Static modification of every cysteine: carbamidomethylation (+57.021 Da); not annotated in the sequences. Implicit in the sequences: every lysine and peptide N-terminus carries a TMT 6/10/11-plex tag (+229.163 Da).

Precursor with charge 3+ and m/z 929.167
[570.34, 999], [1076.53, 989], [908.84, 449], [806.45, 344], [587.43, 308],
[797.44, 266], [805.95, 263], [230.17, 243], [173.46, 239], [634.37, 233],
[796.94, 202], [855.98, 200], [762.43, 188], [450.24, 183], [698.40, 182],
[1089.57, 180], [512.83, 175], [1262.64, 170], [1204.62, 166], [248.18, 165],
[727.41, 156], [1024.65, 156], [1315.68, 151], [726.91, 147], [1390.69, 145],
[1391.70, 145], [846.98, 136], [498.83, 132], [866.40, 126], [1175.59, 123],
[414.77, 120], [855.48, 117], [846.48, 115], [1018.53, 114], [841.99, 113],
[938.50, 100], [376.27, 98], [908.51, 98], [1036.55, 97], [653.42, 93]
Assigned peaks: 450.24: y3 +FQR | 866.40: y7 | 1076.53: y9 +PL | 1175.59: y10 +V | 1262.64: y11 +S | 1390.69: y13 +GA | 587.43: b1 +K | 414.77: b4 2+ +PSG | 1024.65: b6 +PV | 512.83: b6 2+ | 570.34: b7 2+ +N[Deamidated] | 634.37: b8 2+ +Q | 698.40: b9 2+ +Q | 726.91: b10 2+ +G | 762.43: b11 2+ +A | 805.95: b12 2+ +S | 855.48: b13 2+ +V | 796.94: b12-H2O 2+ | 846.48: b13-H2O 2+ | 230.17: intact tag | 727.41: b10 2+ iso1 | 797.44: b12-H2O 2+ iso1 | 806.45: b12 2+ iso1 | 846.98: b13-H2O 2+ iso1 | 855.98: b13 2+ iso1 | 1391.70: y13 iso1
Possible peptides:
1. KPSGPVN[Deamidated]QQGASVPLTAEDFQR (near certain, 98%)
Modifications: deamidation on N7; Molecular formula: C116[13C]8H199N31[15N]2O39; Monoisotopic mass: 2784.4812 Da; Backbone bonds with an ion: 12 of 21; Organism: Chaetomium thermophilum; Observed mass: 2784.479 Da; Residues the ladder does not order: P2-G4, P5-V6, P14-L15, T16-D19, F20-R22

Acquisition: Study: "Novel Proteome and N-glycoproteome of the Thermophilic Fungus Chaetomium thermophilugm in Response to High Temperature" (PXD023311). The sample was sourced from Thermochaetoides thermophila. Experimental condition: strain: CGMCC 3.17990; material: mycelium; medium: CCM medium; time: 3 days growth; temperature: 30, 50 and 55 °C mixed in one TMT set; fraction: 1. Peptides were generated by digestion with trypsin. The peptide ions were fragmented by HCD; the mass spectrometer was Q Exactive Plus.